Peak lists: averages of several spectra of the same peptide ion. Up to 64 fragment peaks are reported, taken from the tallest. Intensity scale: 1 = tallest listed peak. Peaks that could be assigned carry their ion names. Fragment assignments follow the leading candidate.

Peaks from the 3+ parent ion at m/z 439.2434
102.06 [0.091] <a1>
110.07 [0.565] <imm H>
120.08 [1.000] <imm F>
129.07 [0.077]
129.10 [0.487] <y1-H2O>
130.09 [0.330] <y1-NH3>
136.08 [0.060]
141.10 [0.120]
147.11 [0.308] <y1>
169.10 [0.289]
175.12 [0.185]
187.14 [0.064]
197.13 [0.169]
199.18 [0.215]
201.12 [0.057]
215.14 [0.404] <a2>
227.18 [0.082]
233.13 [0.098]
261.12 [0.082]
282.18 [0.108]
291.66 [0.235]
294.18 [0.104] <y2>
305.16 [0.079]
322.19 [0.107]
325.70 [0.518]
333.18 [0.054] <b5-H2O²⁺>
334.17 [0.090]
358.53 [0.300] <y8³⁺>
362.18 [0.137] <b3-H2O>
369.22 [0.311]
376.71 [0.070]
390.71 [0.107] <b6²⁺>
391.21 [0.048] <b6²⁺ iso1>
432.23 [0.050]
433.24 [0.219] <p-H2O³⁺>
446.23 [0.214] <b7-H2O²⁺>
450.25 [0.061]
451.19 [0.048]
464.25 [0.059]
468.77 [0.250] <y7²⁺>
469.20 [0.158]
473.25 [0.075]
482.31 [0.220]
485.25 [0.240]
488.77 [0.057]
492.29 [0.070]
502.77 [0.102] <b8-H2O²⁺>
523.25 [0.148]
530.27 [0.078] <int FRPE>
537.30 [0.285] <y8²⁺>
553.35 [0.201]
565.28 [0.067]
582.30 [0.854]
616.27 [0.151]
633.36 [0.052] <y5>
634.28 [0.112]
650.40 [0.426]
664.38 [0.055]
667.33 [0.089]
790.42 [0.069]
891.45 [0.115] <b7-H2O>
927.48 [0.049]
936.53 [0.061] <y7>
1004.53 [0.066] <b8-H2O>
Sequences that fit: {"EIHFRPELFK": "99%"}
Share of listed intensity explained: 46%
Backbone bonds with an ion: 6 of 9
Protein's organism: Escherichia coli
Order taken from the database: E1-I2, F4-R5, E7-L8

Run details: Taxon: Escherichia coli. Fragmentation used: HCD.